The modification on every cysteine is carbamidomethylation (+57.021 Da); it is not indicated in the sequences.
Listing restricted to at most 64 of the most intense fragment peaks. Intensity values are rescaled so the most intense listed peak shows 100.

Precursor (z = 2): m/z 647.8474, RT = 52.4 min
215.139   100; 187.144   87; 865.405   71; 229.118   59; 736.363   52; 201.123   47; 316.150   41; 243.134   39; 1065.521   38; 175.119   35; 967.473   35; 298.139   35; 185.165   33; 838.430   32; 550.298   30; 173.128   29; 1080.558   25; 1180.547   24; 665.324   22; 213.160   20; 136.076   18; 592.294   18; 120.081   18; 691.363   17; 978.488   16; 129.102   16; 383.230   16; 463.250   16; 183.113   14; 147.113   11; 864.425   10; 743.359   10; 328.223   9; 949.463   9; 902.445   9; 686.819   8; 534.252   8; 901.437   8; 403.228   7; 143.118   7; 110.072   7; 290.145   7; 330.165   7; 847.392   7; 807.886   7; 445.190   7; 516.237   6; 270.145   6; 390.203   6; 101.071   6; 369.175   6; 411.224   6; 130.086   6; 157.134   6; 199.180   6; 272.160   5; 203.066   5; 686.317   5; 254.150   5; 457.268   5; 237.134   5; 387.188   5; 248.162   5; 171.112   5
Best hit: TLIEFVESQTK 99%
Mods: none | Elemental formula: C58H95N13O20 | Calculated monoisotopic mass: 1293.6816 Da | Share of listed intensity explained: 40% | Bond coverage: 8 of 10 | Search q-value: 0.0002 | Protein match: Cytosol aminopeptidase (PSYICH_LOCUS6990, A0A9P0CPN5) | Residues: 502-512 | Species: Psylliodes chrysocephalus
Peak identities:
215.139   100 b(2)+; 187.144   87 a(2)+; 865.405   71 unassigned; 229.118   59 unassigned; 736.363   52 unassigned; 201.123   47 unassigned; 316.150   41 int. VES; 243.134   39 unassigned; 1065.521   38 unassigned; 175.119   35 unassigned; 967.473   35 y(8)+; 298.139   35 int. VES-H2O; 185.165   33 unassigned; 838.430   32 y(7)+; 550.298   30 unassigned; 173.128   29 unassigned; 1080.558   25 y(9)+; 1180.547   24 unassigned; 665.324   22 unassigned; 213.160   20 unassigned; 136.076   18 unassigned; 592.294   18 y(5)+; 120.081   18 F immonium; 691.363   17 y(6)+; 978.488   16 unassigned; 129.102   16 y(1)-H2O+; 383.230   16 unassigned; 463.250   16 y(4)+; 183.113   14 unassigned; 147.113   11 y(1)+; 864.425   10 unassigned; 743.359   10 unassigned; 328.223   9 b(3)+; 949.463   9 y(8)-H2O+; 902.445   9 unassigned; 686.819   8 unassigned; 534.252   8 unassigned; 901.437   8 unassigned; 403.228   7 unassigned; 143.118   7 unassigned; 110.072   7 unassigned; 290.145   7 unassigned; 330.165   7 unassigned; 847.392   7 unassigned; 807.886   7 unassigned; 445.190   7 unassigned; 516.237   6 unassigned; 270.145   6 unassigned; 390.203   6 int. IEF; 101.071   6 Q immonium; 369.175   6 unassigned; 411.224   6 unassigned; 130.086   6 y(1)-NH3+; 157.134   6 unassigned; 199.180   6 unassigned; 272.160   5 unassigned; 203.066   5 unassigned; 686.317   5 unassigned; 254.150   5 unassigned; 457.268   5 b(4)+; 237.134   5 unassigned; 387.188   5 unassigned; 248.162   5 y(2)+; 171.112   5 unassigned

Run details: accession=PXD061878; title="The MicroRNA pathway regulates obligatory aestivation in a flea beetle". This one is from Psylliodes chrysocephalus. The sample: material: whole body, adult females (pool of 4). The enzyme used for digestion was trypsin. Mass spectrometer Q Exactive, fragmentation HCD.